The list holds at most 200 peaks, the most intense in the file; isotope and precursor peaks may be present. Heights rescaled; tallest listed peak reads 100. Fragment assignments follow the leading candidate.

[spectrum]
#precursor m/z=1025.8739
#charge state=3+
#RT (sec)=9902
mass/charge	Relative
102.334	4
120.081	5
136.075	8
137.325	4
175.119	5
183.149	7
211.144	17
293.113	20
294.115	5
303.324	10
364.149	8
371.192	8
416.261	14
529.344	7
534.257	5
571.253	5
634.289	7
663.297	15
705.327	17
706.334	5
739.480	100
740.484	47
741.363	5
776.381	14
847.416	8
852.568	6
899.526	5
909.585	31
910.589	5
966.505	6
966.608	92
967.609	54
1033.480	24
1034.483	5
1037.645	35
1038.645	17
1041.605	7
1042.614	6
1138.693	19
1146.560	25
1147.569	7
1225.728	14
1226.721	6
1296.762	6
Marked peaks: no ion series assigned
Call: none found

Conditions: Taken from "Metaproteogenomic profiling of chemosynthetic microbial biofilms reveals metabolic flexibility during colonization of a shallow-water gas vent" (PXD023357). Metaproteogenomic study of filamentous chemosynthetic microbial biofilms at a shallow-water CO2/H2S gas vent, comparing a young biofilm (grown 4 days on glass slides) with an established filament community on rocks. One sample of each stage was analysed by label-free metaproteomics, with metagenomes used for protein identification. Digestion protease: trypsin.